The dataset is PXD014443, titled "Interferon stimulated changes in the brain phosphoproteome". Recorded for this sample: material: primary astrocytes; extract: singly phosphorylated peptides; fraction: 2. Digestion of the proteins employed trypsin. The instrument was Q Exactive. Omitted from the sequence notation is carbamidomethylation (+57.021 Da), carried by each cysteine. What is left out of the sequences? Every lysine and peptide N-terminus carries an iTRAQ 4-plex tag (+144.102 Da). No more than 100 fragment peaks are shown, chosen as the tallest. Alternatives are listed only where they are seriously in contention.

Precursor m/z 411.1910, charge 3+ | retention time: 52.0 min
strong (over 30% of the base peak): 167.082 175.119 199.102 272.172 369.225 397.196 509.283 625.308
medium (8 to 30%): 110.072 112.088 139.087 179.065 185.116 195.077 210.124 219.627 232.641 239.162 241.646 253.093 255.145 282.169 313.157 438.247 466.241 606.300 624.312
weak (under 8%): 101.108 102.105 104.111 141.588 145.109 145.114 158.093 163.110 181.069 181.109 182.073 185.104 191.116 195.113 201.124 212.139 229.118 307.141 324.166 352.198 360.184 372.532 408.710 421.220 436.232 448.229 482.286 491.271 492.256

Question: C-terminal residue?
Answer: Arginine [R].

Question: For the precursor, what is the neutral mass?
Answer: From (m/z − 1.00728) × 3 we get 1230.551 Da.

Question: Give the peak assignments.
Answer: 110.072 H immonium | 112.088 R-17 immonium | 141.588 b1^2 | 145.109 intact tag | 158.093 y1-17 | 175.119 y1 | 185.116 y3^2 | 195.113 PP internal | 199.102 b2^2 | 201.124 DL-28 internal | 219.627 y4-98^2 | 229.118 DL internal | 255.145 y2-17 | 272.172 y2 | 282.169 b1 | 313.157 b4^2 | 352.198 y3-17 | 369.225 y3 | 397.196 b2 | 438.247 y4-98 | 482.286 a3 | 509.283 y5-98 | 624.312 y6-98 | 625.308 b4

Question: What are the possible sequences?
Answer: HDLDAS[+79.9663]PPR
Estimated confidence: high, 99%
Other candidates: none close

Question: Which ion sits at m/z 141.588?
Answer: The ion b1^2 gives the peak at m/z 141.588; it corresponds to the first residue (H), charge 2+.

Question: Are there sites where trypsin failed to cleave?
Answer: Zero missed sites.

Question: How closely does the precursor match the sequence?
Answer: The error is -0.3 ppm, given a calculated m/z of 411.1911.

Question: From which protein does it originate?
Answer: BUD13 homolog (Bud13, Q8R149), residues 233 to 241.